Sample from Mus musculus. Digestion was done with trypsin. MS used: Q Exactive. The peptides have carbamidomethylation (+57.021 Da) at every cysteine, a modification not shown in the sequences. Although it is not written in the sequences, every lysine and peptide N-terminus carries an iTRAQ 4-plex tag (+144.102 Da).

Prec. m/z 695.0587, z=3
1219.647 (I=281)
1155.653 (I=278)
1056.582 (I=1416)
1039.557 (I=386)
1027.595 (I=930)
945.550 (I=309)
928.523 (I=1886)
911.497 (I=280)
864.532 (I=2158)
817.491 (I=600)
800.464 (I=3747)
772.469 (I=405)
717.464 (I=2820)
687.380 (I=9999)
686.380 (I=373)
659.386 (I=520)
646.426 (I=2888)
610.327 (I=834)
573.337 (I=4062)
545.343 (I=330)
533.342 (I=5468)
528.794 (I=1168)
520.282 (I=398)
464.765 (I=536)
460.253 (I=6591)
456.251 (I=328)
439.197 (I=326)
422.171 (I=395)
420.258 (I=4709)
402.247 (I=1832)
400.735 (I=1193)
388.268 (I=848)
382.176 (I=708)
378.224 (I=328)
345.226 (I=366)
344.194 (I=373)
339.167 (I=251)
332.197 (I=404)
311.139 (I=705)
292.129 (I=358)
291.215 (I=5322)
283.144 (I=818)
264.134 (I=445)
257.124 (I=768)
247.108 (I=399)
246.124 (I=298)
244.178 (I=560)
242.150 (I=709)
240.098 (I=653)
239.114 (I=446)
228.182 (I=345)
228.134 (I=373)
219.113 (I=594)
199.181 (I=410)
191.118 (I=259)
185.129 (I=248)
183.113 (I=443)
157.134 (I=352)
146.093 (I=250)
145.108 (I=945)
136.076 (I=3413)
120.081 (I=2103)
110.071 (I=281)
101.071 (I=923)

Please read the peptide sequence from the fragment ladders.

The precursor ion at m/z 695.0587 carries charge 3+, so its neutral mass is 2082.154 Da.

Beginning at water plus a proton (19.018), read the y ions from the C-terminus:
y1 291.215: +272.197 = K(+144.10)
y2 420.258: +129.043 = E
y3 533.342: +113.084 = L/I
y4 646.426: +113.084 = L/I
y5 717.464: +71.038 = A
y6 864.532: +147.068 = F
y7 1027.595: +163.063 = Y
y8 1155.653: +128.058 = Q
Taking the last y ion from MH+ leaves 927.51 = a gap that this step does not resolve

b series, N-terminal end first, starting from the mass of a proton (1.007):
b1 244.178: +243.171 = V with the terminal +144.10
b2 345.226: +101.048 = T
b3 460.253: +115.027 = D
b4 573.337: +113.084 = L/I
b5 687.380: +114.043 = N
b6 800.464: +113.084 = L/I
b7 928.523: +128.059 = Q
b8 1056.582: +128.059 = Q
b9 1219.647: +163.065 = Y

VTDINLQQYFAIIEK, calculated mass 2082.160 Da, is the peptide that was matched. Note that the steps do not separate L from I.

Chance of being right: 0.99
Peak labels: 687.380 b(5), 460.253 b(3), 533.342 y(3), 291.215 y(1), 420.258 y(2), 573.337 b(4), 800.464 b(6), 136.076 imm Y, 646.426 y(4), 717.464 y(5), 864.532 y(6), 120.081 imm F, 928.523 b(7), 402.247 y(2)-H2O, 1056.582 b(8), 145.108 intact tag, 1027.595 y(7), 101.071 imm Q, 283.144 internal-YF-CO, 257.124 internal-QQ, 242.150 internal-LQ, 382.176 internal-YFA, 311.139 internal-YF, 219.113 internal-FA, 244.178 b(1), 659.386 a(5), 264.134 internal-QY-CO, 772.469 a(6), 332.197 internal-FAI, 1039.557 b(8)-NH3, 228.134 internal-IN, 345.226 b(2), 292.129 internal-QY, 157.134 internal-AI-CO, 545.343 a(4), 439.197 internal-QYF, 1219.647 b(9), 911.497 b(7)-NH3, 1155.653 y(8), 191.118 internal-FA-CO, 185.129 internal-AI